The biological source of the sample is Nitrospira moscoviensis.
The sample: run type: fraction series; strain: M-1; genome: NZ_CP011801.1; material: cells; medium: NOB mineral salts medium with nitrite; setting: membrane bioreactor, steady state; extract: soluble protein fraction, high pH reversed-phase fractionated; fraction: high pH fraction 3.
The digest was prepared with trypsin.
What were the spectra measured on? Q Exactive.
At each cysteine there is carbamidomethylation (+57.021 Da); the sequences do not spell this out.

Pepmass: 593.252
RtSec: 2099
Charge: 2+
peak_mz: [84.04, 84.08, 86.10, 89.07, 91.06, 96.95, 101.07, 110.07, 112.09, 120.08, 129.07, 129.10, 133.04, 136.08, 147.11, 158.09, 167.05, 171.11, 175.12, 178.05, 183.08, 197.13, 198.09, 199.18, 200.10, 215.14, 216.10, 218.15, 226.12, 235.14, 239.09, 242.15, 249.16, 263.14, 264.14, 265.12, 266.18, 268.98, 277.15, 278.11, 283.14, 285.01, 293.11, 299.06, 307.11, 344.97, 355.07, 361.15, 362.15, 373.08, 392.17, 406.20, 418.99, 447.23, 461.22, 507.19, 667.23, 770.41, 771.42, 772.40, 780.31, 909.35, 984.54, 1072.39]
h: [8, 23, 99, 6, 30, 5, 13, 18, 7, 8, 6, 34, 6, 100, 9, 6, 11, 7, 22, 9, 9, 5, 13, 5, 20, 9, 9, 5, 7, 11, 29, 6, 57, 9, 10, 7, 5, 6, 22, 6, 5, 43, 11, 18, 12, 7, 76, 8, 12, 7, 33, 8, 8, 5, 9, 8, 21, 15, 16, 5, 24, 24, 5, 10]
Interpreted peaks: {"Y immonium": 136.08, "L/I immonium": 86.10, "a2": 249.16, "y3": 392.17, "y7": 909.35, "y6": 780.31, "y1": 175.12, "b2": 277.15, "y5": 667.23, "y4": 507.19, "b3": 406.20, "E-H2O immonium": 84.04, "R-NH3 immonium": 112.09, "C(cam) immonium": 133.04, "y1-NH3": 158.09}
Sequence: IYEICDGCR
Match probability: 0.99
Molecular formula: C48H76N14O17S2
Theoretical neutral mass: 1184.4954 Da
Protein match: Putative Fe-S oxidoreductase (NITMOv2_4340, A0A0K2GIF4)
Protein's organism: Nitrospira moscoviensis
Measured neutral mass: 1184.489 Da